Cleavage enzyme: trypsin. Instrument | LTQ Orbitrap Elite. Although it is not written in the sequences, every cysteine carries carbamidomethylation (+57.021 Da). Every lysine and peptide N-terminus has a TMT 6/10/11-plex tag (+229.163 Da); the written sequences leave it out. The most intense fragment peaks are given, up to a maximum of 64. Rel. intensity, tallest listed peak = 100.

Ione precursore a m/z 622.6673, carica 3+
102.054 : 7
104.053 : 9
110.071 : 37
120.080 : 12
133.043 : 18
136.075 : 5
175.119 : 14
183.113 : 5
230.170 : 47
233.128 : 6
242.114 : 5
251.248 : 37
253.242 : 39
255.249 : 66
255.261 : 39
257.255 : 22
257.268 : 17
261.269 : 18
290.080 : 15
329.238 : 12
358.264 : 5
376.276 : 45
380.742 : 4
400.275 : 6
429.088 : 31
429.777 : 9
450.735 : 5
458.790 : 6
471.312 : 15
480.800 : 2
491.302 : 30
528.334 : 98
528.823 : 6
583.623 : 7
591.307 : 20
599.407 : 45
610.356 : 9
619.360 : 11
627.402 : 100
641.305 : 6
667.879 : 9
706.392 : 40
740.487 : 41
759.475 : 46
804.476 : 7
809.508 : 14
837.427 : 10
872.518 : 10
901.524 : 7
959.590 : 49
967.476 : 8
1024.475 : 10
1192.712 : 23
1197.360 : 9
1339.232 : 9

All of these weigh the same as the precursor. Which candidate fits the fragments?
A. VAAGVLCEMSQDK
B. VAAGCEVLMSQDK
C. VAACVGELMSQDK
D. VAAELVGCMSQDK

Selected: A, VAAGVLCEMSQDK.

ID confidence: 99%
Marked peaks: b5 627.402; b4 528.334; whole tag 230.170; y1 376.276; a5 599.407; b6 740.487; y4 706.392; y2 491.302; immonium C(cam) 133.043; b3 471.312; b1 329.238; y3 619.360; y5 837.427; immonium M 104.053; immonium E 102.054; b2 400.275; y1-H2O 358.264